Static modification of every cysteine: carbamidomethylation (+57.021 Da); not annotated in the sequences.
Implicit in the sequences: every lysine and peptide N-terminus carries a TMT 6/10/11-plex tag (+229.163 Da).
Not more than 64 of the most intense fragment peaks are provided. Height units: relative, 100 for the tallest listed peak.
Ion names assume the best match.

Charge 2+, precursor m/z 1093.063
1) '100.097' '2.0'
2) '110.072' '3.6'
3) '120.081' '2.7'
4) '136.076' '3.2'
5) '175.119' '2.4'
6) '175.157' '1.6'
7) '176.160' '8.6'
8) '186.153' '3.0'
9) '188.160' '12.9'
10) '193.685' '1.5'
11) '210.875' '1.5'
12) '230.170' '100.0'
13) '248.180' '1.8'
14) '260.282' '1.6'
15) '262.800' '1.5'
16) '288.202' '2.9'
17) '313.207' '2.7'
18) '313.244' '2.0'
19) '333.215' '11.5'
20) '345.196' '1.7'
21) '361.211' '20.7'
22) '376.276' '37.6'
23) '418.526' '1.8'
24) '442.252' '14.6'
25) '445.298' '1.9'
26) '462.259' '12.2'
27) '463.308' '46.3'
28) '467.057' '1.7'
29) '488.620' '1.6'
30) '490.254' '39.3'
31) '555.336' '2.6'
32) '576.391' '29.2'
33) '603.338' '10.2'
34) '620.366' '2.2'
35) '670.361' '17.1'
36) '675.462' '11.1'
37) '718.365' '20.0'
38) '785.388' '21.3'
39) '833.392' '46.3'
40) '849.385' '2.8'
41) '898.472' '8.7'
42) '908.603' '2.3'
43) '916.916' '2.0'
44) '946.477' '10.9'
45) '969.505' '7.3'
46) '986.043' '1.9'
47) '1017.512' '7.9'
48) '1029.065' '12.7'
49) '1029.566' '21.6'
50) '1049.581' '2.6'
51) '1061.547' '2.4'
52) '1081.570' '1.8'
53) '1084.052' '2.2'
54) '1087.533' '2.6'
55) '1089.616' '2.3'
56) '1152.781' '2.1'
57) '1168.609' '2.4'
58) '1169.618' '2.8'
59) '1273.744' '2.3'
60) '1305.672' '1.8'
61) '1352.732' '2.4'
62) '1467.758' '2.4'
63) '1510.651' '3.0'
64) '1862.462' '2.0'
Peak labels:
230.170 tag ion
333.215 a1
361.211 b1
376.276 y1
445.298 y2-18
462.259 a2
463.308 y2
490.254 b2
576.391 y3
603.338 b3
675.462 y4
718.365 b4
833.392 b5
946.477 b6
1017.512 b7
1081.570 y7
1084.052 precursor-18^2
1168.609 y8
1169.618 y8 M+1
1352.732 y10
1467.758 y11
1510.651 b11
Sequence: MEIDDLASNM[Dioxidation]EVISK
Reliability: high, 85%
Runners-up: other (very low, 15%)
Mods: dioxidation on M10 | Bond coverage: 12 of 14 | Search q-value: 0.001 | From protein: Myosin-1 (Myh1, Q5SX40) | Residues: 1233-1247 | Species: Mus musculus | Neutral mass: 2184.111 Da | Residues whose order the peaks leave open: N9-E11

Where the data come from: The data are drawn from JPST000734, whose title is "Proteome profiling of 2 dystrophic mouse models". The sample material stems from Mus musculus. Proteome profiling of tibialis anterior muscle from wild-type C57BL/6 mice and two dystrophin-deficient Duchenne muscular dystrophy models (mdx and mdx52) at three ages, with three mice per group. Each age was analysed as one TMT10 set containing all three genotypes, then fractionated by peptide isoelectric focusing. Proteolytic enzyme: trypsin. Fragment spectra were generated by HCD and measured on Q Exactive.